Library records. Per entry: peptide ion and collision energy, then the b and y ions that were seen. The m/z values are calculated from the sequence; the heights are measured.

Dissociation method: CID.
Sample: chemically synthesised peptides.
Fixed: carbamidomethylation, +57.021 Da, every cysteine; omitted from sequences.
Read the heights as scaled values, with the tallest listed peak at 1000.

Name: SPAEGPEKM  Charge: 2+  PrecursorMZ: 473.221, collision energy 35
(150.06;134)[y1]  (185.09;289)[b2]  (256.13;234)[b3]  (278.15;257)[y2]  (281.14;19)[y5++]
(345.66;113)[y6++]  (381.18;182)[y7++]  (385.17;517)[b4]  (398.70;152)[b8++]  (407.20;267)[y3]
(429.70;617)[y8++]  (442.19;236)[b5]  (504.25;258)[y4]  (539.25;31)[b6]  (561.27;1000)[y5]
(668.29;542)[b7]  (690.31;440)[y6]  (761.35;518)[y7]  (796.38;406)[b8]  (858.40;13)[y8]

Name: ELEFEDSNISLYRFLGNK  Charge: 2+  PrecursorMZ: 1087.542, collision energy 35
(318.18;55)[y3]  (372.18;42)[b3]  (431.26;58)[y4]  (519.24;34)[b4]  (549.31;11)[y9++]
(578.33;120)[y5]  (648.29;46)[b5]  (662.87;13)[y11++]  (706.39;730)[y12++]  (734.43;324)[y6]
(763.90;297)[y13++]  (798.88;17)[b13++]  (828.42;132)[y14++]  (850.35;34)[b7]  (872.41;21)[b14++]
(897.49;521)[y7]  (901.96;922)[y15++]  (928.96;45)[b15++]  (957.47;213)[b16++]  (964.39;71)[b8]
(966.48;410)[y16++]  (1010.58;263)[y8]  (1014.49;115)[b17++]  (1077.47;54)[b9]  (1097.61;870)[y9]
(1164.51;32)[b10]  (1210.69;275)[y10]  (1277.59;25)[b11]  (1324.74;202)[y11]  (1411.77;1000)[y12]
(1440.65;29)[b12]  (1526.80;343)[y13]  (1596.75;197)[b13]  (1655.84;136)[y14]  (1743.82;94)[b14]
(1802.91;65)[y15]  (1856.91;350)[b15]  (1913.93;101)[b16]  (1931.95;16)[y16]

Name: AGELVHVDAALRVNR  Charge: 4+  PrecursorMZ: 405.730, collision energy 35
(129.07;26)[b2]  (145.08;1)[y2++]  (175.12;5)[y1]  (219.81;1)[y5+++]  (258.11;18)[b3]
(267.17;1)[y7+++]  (289.16;1)[y2]  (304.16;6)[b6++]  (305.51;1)[y8+++]  (329.21;4)[y5++]
(338.53;9)[y9+++]  (353.70;4)[b7++]  (364.73;10)[y6++]  (371.19;18)[b4]  (384.22;107)[y10+++]
(388.23;6)[y3]  (400.25;25)[y7++]  (411.21;3)[b8++]  (411.56;3)[b12+++]  (417.24;145)[y11+++]
(444.59;6)[b13+++]  (454.94;265)[y12+++]  (457.76;20)[y8++]  (470.26;7)[b5]  (482.25;3)[b10++]
(497.95;588)[y13+++]  (507.30;59)[y9++]  (516.96;1000)[y14+++]  (538.79;2)[b11++]  (544.33;2)[y4]
(575.83;50)[y10++]  (607.32;3)[b6]  (616.84;1)[b12++]  (625.36;20)[y11++]  (657.42;1)[y5]
(666.38;1)[b13++]  (681.90;5)[y12++]  (706.39;1)[b7]  (728.45;1)[y6]  (746.42;1)[y13++]
(821.42;1)[b8]  (892.45;1)[b9]  (963.49;1)[b10]

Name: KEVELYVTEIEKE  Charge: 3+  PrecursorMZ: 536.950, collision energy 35
(179.11;1)[b3++]  (203.10;4)[y3++]  (258.14;14)[b2]  (276.16;58)[y2]  (300.17;2)[b5++]
(324.17;8)[y5++]  (357.21;11)[b3]  (374.69;105)[y6++]  (381.71;29)[b6++]  (405.20;87)[y3]
(424.22;68)[y7++]  (431.24;111)[b7++]  (481.76;99)[b8++]  (486.26;29)[b4]  (505.76;31)[y8++]
(518.28;229)[y4]  (546.28;44)[b9++]  (562.30;8)[y9++]  (599.34;78)[b5]  (602.83;84)[b10++]
(626.82;4)[y10++]  (647.32;86)[y5]  (667.35;213)[b11++]  (676.35;8)[y11++]  (731.40;1000)[b12++]
(740.87;28)[y12++]  (748.37;162)[y6]  (762.40;163)[b6]  (847.44;29)[y7]  (861.47;115)[b7]
(962.52;16)[b8]  (1010.50;2)[y8]  (1091.56;24)[b9]  (1123.59;1)[y9]  (1204.65;11)[b10]
(1333.69;33)[b11]

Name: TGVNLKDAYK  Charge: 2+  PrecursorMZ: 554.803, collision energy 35
(159.08;24)[b2]  (258.14;100)[b3]  (310.18;178)[y2]  (364.70;3)[b7++]  (369.21;29)[y6++]
(372.19;115)[b4]  (381.21;961)[y3]  (400.22;5)[b8++]  (426.23;480)[y7++]  (475.77;741)[y8++]
(481.75;17)[b9++]  (485.27;237)[b5]  (496.24;440)[y4]  (504.28;508)[y9++]  (613.37;83)[b6]
(624.34;622)[y5]  (728.39;881)[b7]  (737.42;403)[y6]  (799.43;248)[b8]  (851.46;1000)[y7]
(950.53;93)[y8]  (962.49;599)[b9]  (1007.55;21)[y9]

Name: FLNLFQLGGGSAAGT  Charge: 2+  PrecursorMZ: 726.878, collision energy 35
(248.12;14)[y3]  (261.16;29)[b2]  (319.16;17)[y4]  (375.20;177)[b3]  (406.19;23)[y5]
(463.21;38)[y6]  (488.29;251)[b4]  (520.24;89)[y7]  (577.26;959)[y8]  (635.36;437)[b5]
(690.34;631)[y9]  (763.41;645)[b6]  (818.40;471)[y10]  (876.50;1000)[b7]  (933.52;205)[b8]
(965.47;310)[y11]  (990.54;114)[b9]  (1047.56;98)[b10]  (1078.55;65)[y12]  (1134.59;97)[b11]
(1192.60;11)[y13]  (1205.63;143)[b12]  (1276.67;257)[b13]  (1305.68;1)[y14]  (1333.69;24)[b14]